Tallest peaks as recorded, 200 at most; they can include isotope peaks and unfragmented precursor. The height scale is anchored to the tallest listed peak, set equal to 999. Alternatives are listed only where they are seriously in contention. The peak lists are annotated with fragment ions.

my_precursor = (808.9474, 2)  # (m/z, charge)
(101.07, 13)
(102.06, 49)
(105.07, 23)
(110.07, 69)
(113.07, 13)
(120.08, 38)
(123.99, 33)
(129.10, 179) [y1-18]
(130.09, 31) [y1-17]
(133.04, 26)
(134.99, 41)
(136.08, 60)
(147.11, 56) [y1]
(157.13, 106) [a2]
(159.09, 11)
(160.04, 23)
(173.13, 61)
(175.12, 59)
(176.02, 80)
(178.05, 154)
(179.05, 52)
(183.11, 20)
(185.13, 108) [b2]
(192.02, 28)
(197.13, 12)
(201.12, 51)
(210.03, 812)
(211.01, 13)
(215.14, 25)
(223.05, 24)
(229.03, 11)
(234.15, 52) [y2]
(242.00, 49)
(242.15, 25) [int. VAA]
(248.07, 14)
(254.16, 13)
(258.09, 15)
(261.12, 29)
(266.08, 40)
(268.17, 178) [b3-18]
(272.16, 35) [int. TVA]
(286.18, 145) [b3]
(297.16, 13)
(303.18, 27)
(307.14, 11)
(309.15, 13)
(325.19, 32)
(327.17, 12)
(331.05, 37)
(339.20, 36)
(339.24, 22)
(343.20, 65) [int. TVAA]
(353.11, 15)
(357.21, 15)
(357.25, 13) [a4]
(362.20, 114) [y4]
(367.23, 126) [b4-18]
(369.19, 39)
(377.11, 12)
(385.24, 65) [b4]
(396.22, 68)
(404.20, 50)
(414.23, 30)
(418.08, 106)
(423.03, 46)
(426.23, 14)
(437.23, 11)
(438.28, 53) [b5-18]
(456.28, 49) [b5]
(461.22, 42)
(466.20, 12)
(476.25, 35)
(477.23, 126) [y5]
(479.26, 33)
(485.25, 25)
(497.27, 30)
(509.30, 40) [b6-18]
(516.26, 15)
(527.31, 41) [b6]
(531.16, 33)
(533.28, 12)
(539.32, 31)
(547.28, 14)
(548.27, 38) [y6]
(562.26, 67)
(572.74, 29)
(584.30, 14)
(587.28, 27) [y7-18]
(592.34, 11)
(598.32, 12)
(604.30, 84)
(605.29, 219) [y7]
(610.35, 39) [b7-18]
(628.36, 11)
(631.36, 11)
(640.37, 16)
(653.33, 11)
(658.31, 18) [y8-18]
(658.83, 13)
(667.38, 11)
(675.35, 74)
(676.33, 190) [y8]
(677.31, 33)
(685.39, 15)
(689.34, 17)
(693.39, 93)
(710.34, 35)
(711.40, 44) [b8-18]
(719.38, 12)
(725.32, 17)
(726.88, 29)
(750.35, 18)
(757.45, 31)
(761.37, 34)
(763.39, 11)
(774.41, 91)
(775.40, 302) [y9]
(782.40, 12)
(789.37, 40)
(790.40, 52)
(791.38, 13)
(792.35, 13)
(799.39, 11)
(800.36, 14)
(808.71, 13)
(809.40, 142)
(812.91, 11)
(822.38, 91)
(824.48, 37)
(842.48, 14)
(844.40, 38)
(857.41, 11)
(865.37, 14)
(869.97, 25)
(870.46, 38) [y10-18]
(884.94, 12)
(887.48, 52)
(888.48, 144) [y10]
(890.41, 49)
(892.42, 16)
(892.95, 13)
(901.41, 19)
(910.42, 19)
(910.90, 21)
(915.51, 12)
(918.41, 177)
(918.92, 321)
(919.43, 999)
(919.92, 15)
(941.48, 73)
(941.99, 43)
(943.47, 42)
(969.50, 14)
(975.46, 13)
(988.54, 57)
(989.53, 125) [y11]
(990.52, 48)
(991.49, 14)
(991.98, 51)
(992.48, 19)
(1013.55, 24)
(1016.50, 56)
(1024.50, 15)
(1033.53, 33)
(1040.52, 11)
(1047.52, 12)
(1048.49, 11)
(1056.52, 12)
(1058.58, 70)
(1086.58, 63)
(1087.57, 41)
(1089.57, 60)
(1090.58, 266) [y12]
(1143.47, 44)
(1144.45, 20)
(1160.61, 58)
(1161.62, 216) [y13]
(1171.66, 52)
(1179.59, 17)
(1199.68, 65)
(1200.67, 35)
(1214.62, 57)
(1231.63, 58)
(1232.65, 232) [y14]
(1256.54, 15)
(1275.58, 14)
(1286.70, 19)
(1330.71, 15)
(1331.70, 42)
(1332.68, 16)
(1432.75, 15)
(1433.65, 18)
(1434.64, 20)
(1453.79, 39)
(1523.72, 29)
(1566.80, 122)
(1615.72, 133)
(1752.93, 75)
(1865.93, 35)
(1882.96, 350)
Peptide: AITVAATTIVAGAN[Deamidated]GASK 98%
PTMs: deamidation on N14
Molecular formula: C69H121N19O25
Matched intensity: 30%
Cleavages seen: 15 of 17
From protein: Serine proteinase (ACA1_155550, L8H1H6)
Order not shown by the fragments: A1-I2, G15-A16

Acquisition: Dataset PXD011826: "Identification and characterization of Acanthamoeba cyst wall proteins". Sample origin: Acanthamoeba castellanii str. Neff. The sample: strain: Neff; material: purified mature cyst walls. Proteins were subjected to digestion with trypsin.